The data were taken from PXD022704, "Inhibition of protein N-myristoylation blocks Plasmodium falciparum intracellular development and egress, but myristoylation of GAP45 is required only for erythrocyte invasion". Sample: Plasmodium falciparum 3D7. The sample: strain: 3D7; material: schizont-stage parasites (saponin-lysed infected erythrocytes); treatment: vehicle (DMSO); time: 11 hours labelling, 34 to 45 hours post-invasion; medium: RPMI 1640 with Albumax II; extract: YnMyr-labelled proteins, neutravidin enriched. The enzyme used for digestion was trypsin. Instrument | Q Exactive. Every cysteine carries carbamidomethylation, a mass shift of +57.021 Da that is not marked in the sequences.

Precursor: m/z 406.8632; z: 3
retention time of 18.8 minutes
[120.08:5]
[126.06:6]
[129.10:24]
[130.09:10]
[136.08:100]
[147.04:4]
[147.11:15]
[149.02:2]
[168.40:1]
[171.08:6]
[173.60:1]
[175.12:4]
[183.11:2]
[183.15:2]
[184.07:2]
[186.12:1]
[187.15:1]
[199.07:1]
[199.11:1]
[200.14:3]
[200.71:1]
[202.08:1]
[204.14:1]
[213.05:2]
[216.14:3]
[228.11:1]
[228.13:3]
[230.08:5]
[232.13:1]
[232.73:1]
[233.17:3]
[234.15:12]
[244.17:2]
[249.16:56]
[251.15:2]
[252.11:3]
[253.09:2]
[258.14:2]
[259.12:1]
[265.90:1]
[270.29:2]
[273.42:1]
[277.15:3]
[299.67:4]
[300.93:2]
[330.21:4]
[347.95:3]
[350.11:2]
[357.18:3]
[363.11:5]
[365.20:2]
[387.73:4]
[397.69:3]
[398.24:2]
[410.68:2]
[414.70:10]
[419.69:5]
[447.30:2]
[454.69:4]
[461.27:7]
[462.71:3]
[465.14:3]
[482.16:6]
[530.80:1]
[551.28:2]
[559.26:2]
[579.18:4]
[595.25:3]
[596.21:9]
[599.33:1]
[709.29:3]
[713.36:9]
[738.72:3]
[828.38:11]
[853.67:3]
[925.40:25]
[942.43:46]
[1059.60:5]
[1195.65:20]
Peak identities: {"y1-H2O": 129.10, "y1-NH3": 130.09, "immonium Y": 136.08, "y1": 147.11, "internal-IN-CO": 200.14, "internal-ND-CO": 202.08, "y2-H2O": 216.14, "internal-IN": 228.13, "internal-ND": 230.08, "y2": 234.15, "a2": 249.16, "internal-HN": 252.11, "internal-DH": 253.09, "b2": 277.15, "y5²⁺": 299.67, "y6²⁺": 357.18, "y7²⁺": 414.70, "y4": 461.27, "y8-H2O²⁺": 462.71, "internal-NDDH": 482.16, "y6": 713.36, "y7": 828.38, "y8-NH3": 925.40, "y8": 942.43}
Match: YINDDHNLSK
Confidence: 0.99
PTMs: none
Calculated mass: 1217.5677 Da
Intensity explained: 69%
Cleavages seen: 7 of 9
Organism: Plasmodium falciparum
Stretches of unproven order: Y1-I2, N7-L8